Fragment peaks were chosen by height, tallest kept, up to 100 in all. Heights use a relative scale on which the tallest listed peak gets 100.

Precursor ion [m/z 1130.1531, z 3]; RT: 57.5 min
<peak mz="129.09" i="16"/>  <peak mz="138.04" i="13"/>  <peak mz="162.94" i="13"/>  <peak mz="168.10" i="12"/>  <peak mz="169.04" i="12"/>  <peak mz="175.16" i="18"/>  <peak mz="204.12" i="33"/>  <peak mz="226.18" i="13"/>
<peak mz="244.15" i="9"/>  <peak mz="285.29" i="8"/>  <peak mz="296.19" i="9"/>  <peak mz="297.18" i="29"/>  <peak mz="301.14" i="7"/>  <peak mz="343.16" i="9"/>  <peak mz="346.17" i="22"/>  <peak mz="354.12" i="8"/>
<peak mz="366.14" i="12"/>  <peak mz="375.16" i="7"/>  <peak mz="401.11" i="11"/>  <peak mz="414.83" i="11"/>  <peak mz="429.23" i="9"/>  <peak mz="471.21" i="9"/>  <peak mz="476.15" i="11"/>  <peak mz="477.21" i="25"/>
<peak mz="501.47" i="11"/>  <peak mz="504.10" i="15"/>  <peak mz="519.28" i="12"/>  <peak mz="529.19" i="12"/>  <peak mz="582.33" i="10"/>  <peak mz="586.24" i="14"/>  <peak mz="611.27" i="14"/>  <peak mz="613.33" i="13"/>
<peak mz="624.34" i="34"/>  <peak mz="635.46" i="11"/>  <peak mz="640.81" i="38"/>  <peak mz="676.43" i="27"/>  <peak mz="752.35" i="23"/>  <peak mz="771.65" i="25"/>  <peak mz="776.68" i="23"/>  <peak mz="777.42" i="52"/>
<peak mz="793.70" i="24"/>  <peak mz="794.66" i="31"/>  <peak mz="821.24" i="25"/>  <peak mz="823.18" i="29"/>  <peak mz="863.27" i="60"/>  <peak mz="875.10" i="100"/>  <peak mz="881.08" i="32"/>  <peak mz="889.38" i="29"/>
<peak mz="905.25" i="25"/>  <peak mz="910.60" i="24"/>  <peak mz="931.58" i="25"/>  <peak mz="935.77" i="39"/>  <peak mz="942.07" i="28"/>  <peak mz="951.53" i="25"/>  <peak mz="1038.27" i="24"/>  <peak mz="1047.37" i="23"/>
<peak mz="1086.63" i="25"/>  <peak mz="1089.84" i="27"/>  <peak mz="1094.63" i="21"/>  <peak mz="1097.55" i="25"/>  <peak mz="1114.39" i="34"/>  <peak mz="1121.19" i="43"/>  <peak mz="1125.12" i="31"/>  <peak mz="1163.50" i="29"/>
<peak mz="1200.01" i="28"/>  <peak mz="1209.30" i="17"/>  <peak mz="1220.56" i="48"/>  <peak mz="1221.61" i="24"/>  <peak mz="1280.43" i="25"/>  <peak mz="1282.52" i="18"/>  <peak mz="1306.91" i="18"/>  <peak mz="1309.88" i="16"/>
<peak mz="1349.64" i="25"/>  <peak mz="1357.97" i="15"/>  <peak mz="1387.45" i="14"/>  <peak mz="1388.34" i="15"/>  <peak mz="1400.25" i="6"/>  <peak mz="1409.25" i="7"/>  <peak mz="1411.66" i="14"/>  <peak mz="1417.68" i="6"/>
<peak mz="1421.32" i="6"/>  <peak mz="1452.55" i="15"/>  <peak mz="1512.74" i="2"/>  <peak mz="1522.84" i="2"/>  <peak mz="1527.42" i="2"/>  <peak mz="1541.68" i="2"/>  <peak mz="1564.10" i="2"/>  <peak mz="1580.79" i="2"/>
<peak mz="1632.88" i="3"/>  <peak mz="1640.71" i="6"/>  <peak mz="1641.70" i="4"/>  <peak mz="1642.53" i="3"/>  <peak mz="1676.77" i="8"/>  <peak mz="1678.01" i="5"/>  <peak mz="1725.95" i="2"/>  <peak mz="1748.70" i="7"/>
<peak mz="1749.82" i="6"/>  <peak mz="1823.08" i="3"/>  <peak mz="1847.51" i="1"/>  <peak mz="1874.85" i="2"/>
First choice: REFQDTPYNEMTGAPAQCEGPDQAQFMGNR (99%)
Mods: none
Error: +0.9 ppm
Explained intensity: 36%
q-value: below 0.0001
Source protein: Death-inducer obliterator 1 (Dido1, Q8C9B9)
Location: 1866-1895
Organism: Mus musculus
Observed mass: 3387.437 Da
Fragment assignments:
175.16 → y1
346.17 → y3
477.21 → y4
624.34 → y5
752.35 → y6
951.53 → y8
1163.50 → y10
582.33 → y10++
1220.56 → y11
1349.64 → y12
1452.55 → y13
1580.79 → y14
1748.70 → y16
875.10 → y16++
910.60 → y17++
1306.91 → y24++
676.43 → b5
777.42 → b6
519.28 → b8++
640.81 → b10++
1411.66 → b11
1512.74 → b12
1640.71 → b14
905.25 → b16++
129.09 → a1
1221.61 → y11 iso1
1641.70 → b14 iso1
1749.82 → y16 iso1

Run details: Taxon: Mus musculus. Conditions of this sample: strain: TX1072 female embryonic stem cell line or derived clone; material: embryonic stem cell nuclear extract; extract: anti-FLAG immunoprecipitation, on-bead digest. The digesting enzyme was trypsin. The peptide ions were fragmented by HCD; the mass spectrometer was Orbitrap Fusion. Fragment m/z values are accurate only to about 0.5.